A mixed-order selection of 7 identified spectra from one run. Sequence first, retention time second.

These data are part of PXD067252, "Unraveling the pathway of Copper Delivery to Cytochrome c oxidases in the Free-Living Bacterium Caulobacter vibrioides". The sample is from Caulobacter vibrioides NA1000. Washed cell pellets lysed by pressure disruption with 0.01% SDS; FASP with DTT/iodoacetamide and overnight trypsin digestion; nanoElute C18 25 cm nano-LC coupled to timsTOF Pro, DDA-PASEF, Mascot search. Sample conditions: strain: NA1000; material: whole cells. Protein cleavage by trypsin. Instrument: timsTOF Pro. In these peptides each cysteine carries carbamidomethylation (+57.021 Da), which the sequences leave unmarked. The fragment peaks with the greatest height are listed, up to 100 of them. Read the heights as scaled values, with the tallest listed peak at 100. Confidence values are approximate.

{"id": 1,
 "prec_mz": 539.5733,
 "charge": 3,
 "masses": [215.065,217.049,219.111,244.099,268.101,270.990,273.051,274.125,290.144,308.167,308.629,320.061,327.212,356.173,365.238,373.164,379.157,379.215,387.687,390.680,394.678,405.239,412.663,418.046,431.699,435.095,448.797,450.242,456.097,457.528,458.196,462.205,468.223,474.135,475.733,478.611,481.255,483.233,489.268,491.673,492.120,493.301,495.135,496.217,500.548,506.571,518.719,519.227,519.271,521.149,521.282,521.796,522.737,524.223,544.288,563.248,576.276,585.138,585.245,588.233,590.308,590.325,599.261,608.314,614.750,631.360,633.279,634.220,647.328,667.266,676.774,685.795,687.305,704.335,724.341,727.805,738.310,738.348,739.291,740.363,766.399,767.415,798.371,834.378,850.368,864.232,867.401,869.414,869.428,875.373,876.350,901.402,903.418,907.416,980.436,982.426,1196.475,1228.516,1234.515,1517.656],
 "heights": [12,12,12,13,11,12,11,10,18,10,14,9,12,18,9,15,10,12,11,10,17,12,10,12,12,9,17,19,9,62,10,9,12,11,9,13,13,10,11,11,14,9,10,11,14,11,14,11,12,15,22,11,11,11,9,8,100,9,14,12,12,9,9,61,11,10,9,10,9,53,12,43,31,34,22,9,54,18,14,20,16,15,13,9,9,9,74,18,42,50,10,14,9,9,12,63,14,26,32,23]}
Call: VFHADATHAFDDDR 99%
Interpreted peaks: 290.144 y2 | 457.528 y12+++ | 475.733 b9++ | 524.223 y9++ | 667.266 y5 | 676.774 y12-H2O++ | 685.795 y12++ | 724.341 b7-H2O | 738.310 y6 | 875.373 y7 | 1517.656 y13
Elution time: 24.0 minutes

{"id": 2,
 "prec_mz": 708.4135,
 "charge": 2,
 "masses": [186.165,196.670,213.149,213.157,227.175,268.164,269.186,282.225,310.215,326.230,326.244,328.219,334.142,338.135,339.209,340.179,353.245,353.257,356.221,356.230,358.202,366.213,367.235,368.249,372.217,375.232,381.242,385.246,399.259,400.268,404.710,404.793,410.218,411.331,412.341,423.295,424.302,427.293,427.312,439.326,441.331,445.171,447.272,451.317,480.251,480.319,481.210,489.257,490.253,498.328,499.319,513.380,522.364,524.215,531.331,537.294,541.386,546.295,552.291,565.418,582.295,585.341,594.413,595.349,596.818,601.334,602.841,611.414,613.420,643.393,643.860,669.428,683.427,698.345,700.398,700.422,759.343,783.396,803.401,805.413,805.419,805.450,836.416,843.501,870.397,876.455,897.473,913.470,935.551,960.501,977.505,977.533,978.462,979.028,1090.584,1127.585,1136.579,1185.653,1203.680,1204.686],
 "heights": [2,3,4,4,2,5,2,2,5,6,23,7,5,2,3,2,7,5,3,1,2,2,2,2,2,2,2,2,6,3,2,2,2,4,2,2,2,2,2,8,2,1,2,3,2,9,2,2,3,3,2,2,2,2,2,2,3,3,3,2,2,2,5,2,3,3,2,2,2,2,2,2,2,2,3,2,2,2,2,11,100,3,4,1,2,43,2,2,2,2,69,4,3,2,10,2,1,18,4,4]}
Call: LVLLTAPDFATVR 99%
Interpreted peaks: 213.157 b2 | 227.175 internal LL | 326.244 b3 | 358.202 y3-NH3 | 375.232 y3 | 399.259 internal LLTA | 411.331 a4 | 427.293 internal VLLT | 439.326 b4 | 480.251 y9-H2O++ | 489.257 y9++ | 522.364 b5-H2O | 537.294 y10-NH3++ | 611.414 b6 | 805.419 y7 | 876.455 y8 | 977.505 y9 | 1090.584 y10 | 1185.653 y11-H2O | 1203.680 y11 | 1204.686 y11 iso1
Elution time: 43.0 minutes

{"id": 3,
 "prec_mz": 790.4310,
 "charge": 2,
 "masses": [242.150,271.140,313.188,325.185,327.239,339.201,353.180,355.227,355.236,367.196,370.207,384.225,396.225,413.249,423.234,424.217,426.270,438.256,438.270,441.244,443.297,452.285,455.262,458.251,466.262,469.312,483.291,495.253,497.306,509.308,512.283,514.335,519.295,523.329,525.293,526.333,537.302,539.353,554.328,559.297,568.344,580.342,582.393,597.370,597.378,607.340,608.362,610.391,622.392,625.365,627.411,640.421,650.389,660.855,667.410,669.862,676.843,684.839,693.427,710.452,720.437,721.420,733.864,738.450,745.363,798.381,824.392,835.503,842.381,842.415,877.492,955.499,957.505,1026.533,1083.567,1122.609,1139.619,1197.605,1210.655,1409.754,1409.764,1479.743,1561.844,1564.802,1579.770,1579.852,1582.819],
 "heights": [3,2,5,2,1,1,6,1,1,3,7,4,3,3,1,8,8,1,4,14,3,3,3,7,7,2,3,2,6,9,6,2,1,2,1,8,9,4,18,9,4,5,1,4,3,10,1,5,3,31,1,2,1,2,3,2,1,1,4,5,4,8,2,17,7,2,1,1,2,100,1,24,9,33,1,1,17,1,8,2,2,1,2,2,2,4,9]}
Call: GLAQALALPGETPWR 99%
Interpreted peaks: 242.150 b3 | 271.140 internal AQA | 313.188 internal LAQ | 339.201 internal ALPG | 353.180 b4-NH3 | 370.207 b4 | 384.225 internal LAQA | 413.249 a5 | 423.234 b5-H2O | 424.217 b5-NH3 | 441.244 b5 | 458.251 y3 | 526.333 a6 | 537.302 b6-NH3 | 554.328 b6 | 559.297 y4 | 597.370 a7 | 625.365 b7 | 660.855 y12-H2O++ | 669.862 y12++ | 710.452 a8 | 720.437 b8-H2O | 721.420 b8-NH3 | 738.450 b8 | 745.363 y6 | 835.503 b9 | 842.415 y7 | 955.499 y8 | 1026.533 y9 | 1122.609 b12 | 1139.619 y10 | 1210.655 y11 | 1409.754 y13 | 1579.852 precursor
Elution time: 42.1 minutes

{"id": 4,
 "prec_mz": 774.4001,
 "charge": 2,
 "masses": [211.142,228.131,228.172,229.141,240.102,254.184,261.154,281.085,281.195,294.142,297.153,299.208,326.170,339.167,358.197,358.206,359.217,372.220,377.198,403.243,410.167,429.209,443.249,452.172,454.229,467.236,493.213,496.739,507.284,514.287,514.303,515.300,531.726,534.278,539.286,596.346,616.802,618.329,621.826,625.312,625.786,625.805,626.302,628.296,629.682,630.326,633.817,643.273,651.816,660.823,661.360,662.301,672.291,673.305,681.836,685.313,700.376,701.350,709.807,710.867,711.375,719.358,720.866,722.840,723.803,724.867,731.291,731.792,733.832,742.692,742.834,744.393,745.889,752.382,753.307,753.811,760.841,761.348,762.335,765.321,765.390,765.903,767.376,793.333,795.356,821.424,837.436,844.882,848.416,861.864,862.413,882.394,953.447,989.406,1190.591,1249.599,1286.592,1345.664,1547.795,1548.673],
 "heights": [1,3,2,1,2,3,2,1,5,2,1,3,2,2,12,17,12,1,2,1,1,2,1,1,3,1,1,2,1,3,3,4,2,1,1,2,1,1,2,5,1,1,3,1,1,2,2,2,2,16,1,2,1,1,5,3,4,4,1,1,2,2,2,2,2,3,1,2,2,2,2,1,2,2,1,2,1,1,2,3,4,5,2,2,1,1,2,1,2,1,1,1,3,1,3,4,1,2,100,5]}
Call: VKAPEADHWGVPGGK 99%
Interpreted peaks: 211.142 b2-NH3 | 228.172 b2 | 261.154 y3 | 281.195 b3-H2O | 299.208 b3 | 358.206 y4 | 507.284 b5-H2O | 514.303 y6 | 596.346 b6 | 625.312 y12++ | 651.816 y13-H2O++ | 660.823 y13++ | 700.376 y7 | 701.350 b14++ | 711.375 b7 | 724.867 y14++ | 765.390 precursor-H2O++ | 765.903 precursor-NH3++ | 837.436 y8 | 848.416 b8 | 1190.591 b11 | 1249.599 y12 | 1547.795 precursor
Elution time: 24.6 minutes

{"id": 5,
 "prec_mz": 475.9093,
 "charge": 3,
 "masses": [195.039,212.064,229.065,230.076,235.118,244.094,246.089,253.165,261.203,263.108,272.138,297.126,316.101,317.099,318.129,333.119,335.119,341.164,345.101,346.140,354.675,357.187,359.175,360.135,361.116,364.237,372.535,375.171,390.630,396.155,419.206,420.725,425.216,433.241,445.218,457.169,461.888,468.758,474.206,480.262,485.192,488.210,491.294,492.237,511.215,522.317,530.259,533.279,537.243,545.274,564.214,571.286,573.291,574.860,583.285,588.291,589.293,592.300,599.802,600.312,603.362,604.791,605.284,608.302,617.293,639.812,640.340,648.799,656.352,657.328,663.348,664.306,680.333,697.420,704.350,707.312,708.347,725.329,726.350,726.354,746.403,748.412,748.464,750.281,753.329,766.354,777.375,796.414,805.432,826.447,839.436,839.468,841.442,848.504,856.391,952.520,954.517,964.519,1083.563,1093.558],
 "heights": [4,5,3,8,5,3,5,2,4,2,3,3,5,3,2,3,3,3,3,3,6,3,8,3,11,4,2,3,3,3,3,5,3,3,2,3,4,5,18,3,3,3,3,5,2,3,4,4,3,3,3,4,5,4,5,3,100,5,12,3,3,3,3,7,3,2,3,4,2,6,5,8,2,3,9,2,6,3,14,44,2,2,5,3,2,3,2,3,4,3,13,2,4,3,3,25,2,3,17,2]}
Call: LDNMILHPTESR 99%
Interpreted peaks: 230.076 internal DN | 235.118 internal HP | 246.089 internal NM | 318.129 internal TES | 354.675 y6-H2O++ | 359.175 internal NMI | 361.116 internal DNM | 457.169 b4-NH3 | 474.206 b4 | 492.237 y4 | 533.279 y9-H2O++ | 571.286 y5-H2O | 589.293 y5 | 617.293 b11-H2O++ | 708.347 y6-H2O | 726.354 y6 | 839.436 y7 | 952.520 y8 | 1083.563 y9
Elution time: 28.8 minutes

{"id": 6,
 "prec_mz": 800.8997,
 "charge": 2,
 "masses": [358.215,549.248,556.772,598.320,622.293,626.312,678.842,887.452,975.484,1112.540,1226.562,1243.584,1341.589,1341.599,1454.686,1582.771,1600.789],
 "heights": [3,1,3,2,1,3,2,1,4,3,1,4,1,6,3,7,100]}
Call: MLLMHSNNREDIK 99%
Interpreted peaks: 358.215 b3 | 556.772 y9++ | 598.320 a5 | 622.293 y10++ | 626.312 b5 | 678.842 y11++ | 975.484 y8 | 1112.540 y9 | 1226.562 b10 | 1243.584 y10 | 1341.599 b11 | 1454.686 b12 | 1600.789 precursor
Elution time: 23.3 minutes

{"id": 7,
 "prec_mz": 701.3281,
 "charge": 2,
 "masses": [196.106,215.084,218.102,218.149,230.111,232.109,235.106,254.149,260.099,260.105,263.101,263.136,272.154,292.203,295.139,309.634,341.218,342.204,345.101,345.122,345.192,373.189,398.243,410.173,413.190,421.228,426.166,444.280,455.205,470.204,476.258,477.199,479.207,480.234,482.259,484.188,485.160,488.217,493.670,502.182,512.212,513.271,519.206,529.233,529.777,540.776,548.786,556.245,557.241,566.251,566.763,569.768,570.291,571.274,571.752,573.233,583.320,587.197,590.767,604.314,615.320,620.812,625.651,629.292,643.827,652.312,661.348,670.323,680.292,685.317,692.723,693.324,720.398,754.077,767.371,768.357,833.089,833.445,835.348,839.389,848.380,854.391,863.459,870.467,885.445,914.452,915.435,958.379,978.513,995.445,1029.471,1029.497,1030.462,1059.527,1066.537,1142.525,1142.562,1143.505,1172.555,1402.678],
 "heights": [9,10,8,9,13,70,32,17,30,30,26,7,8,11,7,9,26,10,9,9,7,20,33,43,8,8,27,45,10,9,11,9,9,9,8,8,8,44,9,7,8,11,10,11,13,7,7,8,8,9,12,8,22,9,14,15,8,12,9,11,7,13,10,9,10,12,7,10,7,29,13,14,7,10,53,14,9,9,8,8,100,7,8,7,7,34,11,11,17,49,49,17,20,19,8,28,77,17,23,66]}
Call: CVLDFYCPSLK 99%
Interpreted peaks: 232.109 a2 | 260.105 b2 | 345.122 internal CPS | 345.192 a3 | 373.189 b3 | 426.166 internal DFY | 444.280 y4 | 470.204 b4-H2O | 488.217 b4 | 604.314 y5 | 767.371 y6 | 914.452 y7 | 958.379 b7 | 1029.471 y8 | 1142.562 y9
Elution time: 39.3 minutes